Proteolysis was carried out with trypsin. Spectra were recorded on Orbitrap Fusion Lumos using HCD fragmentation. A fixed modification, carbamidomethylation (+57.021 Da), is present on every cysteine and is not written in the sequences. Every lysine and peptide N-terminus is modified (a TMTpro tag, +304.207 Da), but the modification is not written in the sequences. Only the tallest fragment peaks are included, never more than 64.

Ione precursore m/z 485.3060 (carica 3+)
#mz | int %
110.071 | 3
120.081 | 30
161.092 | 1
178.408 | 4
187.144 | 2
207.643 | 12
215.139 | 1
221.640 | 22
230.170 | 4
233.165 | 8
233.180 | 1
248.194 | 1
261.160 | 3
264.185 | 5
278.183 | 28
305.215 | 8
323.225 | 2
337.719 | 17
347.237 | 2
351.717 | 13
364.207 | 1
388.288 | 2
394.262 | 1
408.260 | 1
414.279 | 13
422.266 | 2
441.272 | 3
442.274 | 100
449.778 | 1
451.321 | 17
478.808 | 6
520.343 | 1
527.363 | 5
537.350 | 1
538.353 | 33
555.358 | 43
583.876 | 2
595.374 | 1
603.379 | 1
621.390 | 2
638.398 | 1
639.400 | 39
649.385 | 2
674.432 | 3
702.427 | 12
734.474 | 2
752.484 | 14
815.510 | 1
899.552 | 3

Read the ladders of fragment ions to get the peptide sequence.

Precursor at m/z 485.3060 and 3+, hence neutral mass 1452.896 Da.

y series, reading in from the C-terminus, initial value water plus a proton (19.018):
y1 451.321: +432.303 = K(+304.21)
y2 538.353: +87.032 = S
y3 639.400: +101.047 = T
y4 752.484: +113.084 = L/I
y5 899.552: +147.068 = F
The gap from the last y ion to the whole peptide (MH+) is 554.35, which corresponds to tentatively H + L/I, after taking off the terminal +304.21, order unknown

b-ion ladder, read starting at the N-terminus, from a single proton (1.007):
b1 442.274: +441.267 = H with the terminal +304.21
b2 555.358: +113.084 = L/I
b3 702.427: +147.069 = F
b4 815.510: +113.083 = L/I
End of the b ladder to MH+ - H2O: 620.38 = an unread stretch

The matched peptide reads HLFLTSK and has a calculated mass of 1452.895 Da. Caveat: nothing in these steps tells L from I.

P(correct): 0.99
Peak identities:
110.071 H immonium
120.081 F immonium
187.144 internal-LT-CO
215.139 internal-LT
221.640 b1^2
233.165 internal-LF-CO
261.160 internal-LF
278.183 b2^2
305.215 cleaved tag
351.717 b3^2
408.260 b4^2
414.279 a1
441.272 y5-H2O^2
442.274 b1
449.778 b5-H2O^2
451.321 y1
520.343 y2-H2O
527.363 a2
537.350 b2-H2O
538.353 y2
555.358 b2
621.390 y3-H2O
639.400 y3
674.432 a3
702.427 b3
734.474 y4-H2O
752.484 y4
815.510 b4
899.552 y5